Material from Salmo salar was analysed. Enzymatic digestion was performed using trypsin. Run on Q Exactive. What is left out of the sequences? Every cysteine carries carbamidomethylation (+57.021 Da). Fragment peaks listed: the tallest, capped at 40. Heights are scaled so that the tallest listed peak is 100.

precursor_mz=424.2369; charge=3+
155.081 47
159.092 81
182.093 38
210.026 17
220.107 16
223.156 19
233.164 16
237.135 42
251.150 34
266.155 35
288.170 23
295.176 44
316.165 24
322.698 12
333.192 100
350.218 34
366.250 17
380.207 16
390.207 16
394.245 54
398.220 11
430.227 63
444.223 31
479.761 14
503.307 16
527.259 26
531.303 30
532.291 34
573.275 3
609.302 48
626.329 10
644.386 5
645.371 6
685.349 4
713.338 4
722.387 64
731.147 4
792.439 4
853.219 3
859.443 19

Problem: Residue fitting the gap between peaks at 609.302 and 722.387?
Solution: The match is leucine or isoleucine (L/I): gap 113.085, residue mass 113.084.

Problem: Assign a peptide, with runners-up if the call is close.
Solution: QAIVHLFEWK (99%)

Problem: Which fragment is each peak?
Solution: 333.19 (y(2)), 159.09 (immonium W), 722.39 (y(5)), 430.23 (y(6)^2+), 394.25 (b(4)-18), 609.30 (y(4)), 295.18 (b(3)-18), 237.14 (int. VH), 182.09 (b(2)-18), 266.16 (b(5)-18^2+), 350.22 (int. IVH), 251.15 (int. HL), 532.29 (b(5)-17), 444.22 (y(3)-18), 531.30 (b(5)-18), 527.26 (int. HLFE), 316.17 (y(2)-17), 223.16 (int. HL-28), 859.44 (y(6)), 479.76 (y(7)^2+), 322.70 (b(6)-18^2+), 398.22 (int. HLF), 645.37 (b(6)-17), 644.39 (b(6)-18), 792.44 (b(7)-17)

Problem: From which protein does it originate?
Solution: Alpha-amylase (LOC100136478, A0ABM3EGJ1), residues 27 to 36.

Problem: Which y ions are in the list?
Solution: y2, y4, y5, y6 and y7.

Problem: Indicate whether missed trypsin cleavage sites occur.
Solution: Count: 0.

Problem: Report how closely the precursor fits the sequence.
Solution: The expected m/z is 424.2363, making the error +1.5 ppm.